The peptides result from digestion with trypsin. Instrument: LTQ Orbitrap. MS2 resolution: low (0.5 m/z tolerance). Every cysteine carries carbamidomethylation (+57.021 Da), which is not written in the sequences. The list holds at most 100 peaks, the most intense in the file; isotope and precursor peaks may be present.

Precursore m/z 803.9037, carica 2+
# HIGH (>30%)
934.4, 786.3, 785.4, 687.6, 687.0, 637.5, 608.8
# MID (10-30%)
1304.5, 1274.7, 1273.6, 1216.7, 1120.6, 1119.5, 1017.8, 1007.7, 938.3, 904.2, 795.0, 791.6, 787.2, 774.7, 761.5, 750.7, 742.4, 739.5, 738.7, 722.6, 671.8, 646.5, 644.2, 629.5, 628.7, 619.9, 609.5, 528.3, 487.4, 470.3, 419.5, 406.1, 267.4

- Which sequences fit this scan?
  YAVGPGQCSSLLAQR
Confidence in the match: 0.99
Alternative assignments: none

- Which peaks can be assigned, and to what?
  y12^2 637.5; y11^2 608.8; y13^2 687.0; y8 934.4; y6 687.6; y12 1273.6; b11 1120.6; b13 1304.5; y14^2 722.6; y12 13C 1274.7; y10 1119.5; y4 487.4; precursor-18^2 795.0; b5-18 or y4-17 470.3; y11 1216.7

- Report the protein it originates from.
  Abscisic acid receptor PYL10 (PYL10, Q7XBY6), residues 34 to 48.

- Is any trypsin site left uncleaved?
  None.

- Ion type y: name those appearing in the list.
  y4, y6, y8, y10, y11, y12, y13 and y14.